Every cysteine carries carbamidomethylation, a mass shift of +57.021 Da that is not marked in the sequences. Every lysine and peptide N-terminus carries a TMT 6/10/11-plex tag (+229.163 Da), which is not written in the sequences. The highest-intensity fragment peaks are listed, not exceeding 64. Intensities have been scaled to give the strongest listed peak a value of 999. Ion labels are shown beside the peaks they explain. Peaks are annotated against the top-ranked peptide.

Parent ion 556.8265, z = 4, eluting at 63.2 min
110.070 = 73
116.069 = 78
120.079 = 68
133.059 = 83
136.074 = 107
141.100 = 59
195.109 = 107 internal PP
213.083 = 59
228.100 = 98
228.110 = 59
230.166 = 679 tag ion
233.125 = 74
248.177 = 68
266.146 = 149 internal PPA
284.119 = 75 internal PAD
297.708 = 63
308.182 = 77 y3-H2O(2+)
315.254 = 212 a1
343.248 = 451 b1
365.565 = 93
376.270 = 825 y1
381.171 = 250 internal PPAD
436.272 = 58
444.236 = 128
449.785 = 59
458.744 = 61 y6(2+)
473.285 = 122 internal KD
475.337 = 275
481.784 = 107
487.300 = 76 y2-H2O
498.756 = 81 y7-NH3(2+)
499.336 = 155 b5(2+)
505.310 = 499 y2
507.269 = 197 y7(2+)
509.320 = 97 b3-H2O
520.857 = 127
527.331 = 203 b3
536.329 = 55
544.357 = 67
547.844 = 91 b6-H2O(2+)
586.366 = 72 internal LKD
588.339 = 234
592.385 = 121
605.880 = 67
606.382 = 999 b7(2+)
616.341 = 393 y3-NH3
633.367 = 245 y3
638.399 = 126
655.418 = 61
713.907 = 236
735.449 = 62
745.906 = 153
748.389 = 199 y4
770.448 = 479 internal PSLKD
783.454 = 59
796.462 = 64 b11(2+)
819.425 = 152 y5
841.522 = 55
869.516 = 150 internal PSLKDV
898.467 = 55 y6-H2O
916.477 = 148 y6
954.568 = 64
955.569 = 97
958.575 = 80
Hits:
1. LPSLKDVPPADQEK - 0.99
Modified residues: only the fixed ones | Matched intensity: 69% | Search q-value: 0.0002 | Source protein: MKIAA0044 protein (Ppp2r5c, Q6ZQK4) | Organism: Mus musculus | Measured neutral mass: 2223.277 Da

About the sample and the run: The sample analysed here came from Mus musculus. Conditions of this sample: run type: fraction series; material: striatum; mixed conditions: vehicle + L-dopa and sitagliptin + L-dopa; fraction: fraction 11. Peptides were generated by digestion with trypsin. Acquired on Orbitrap Exploris 240 with HCD.